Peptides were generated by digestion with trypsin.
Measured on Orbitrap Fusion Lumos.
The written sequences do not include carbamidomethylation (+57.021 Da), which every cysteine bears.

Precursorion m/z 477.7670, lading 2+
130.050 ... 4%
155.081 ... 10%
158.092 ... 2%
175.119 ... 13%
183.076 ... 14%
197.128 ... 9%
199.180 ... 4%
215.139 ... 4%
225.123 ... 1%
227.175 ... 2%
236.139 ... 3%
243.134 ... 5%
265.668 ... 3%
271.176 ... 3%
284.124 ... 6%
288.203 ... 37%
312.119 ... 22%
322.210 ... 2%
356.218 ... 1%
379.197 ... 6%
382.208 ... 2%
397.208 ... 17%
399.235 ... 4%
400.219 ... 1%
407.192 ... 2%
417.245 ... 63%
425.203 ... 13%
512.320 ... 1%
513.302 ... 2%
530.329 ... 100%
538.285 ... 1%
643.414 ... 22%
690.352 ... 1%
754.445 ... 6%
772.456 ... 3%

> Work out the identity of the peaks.
158.092 [y1-NH3] | 175.119 [y1] | 215.139 [internal LE-CO] | 225.123 [internal LE-H2O] | 243.134 [internal LE] | 265.668 [y4²⁺] | 271.176 [y2-NH3] | 288.203 [y2] | 356.218 [internal LEL] | 399.235 [y3-H2O] | 400.219 [y3-NH3] | 407.192 [b3-H2O] | 417.245 [y3] | 425.203 [b3] | 512.320 [y4-H2O] | 513.302 [y4-NH3] | 530.329 [y4]

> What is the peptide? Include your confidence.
{"RMHLELR": "fairly high, 85%"}

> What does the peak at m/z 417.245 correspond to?
Identity of m/z 417.245: y3 - the last 3 residues (ELR), charge 1+.